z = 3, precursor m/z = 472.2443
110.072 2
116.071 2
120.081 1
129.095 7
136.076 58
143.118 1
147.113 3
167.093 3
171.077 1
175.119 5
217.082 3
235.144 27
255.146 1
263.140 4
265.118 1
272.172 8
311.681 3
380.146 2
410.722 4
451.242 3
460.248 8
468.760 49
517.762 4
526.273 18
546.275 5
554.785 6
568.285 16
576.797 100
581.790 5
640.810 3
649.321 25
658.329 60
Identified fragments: {"y1 +R": 175.119, "y2 +P": 272.172, "y4++ +H[Carbamidomethyl]R": 311.681, "y7++ +VNT": 468.760, "y8++ +D": 526.273, "y9++ +T": 576.797, "y10++ +Y": 658.329, "b2 +VY": 263.140, "y2-NH3": 255.146, "y7-NH3++": 460.248, "y8-NH3++": 517.762, "y9-NH3++": 568.285, "y10-H2O++": 649.321, "a2": 235.144, "internal-TD": 217.082, "internal-YT": 265.118, "internal-YTD": 380.146, "imm. H": 110.072, "imm. Y": 136.076}
Potential peptides:
  VYTDVNTH[Carbamidomethyl]RPR [70%]

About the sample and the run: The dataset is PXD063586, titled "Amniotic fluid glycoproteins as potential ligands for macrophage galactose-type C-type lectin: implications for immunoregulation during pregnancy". The sample material stems from Homo sapiens. Recorded for this sample: material: amniotic fluid. Digestion protease: trypsin. The measurements were made on Orbitrap Exploris 480.